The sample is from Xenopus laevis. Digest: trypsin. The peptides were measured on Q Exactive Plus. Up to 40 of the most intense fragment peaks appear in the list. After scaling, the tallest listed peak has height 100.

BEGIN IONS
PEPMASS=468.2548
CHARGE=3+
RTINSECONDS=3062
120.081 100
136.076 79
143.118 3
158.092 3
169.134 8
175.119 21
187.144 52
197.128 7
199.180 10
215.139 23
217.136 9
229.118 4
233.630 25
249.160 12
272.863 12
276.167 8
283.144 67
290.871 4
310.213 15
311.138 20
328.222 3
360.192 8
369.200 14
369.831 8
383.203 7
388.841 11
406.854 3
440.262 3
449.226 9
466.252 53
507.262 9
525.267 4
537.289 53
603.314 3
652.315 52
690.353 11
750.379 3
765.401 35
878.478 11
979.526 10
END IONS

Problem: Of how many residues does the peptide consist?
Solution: Residues: 12.

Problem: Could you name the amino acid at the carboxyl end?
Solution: Arginine, written R.

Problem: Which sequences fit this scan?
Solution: FYITIIDAPGHR
Probability: 99%

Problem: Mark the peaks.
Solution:
ion	m/z
imm. F	120.081
imm. Y	136.076
y1-17	158.092
y1	175.119
int IT-28	187.144
int IT-18	197.128
int IT	215.139
int ID	229.118
y4(2+)	233.630
a2	283.144
int ITI-18	310.213
b2	311.138
int ITI	328.222
y3	369.200
y7(2+)	383.203
y4-17	449.226
y4	466.252
b4-18	507.262
b4	525.267
y5	537.289
y6	652.315
y7	765.401
y8	878.478
y9	979.526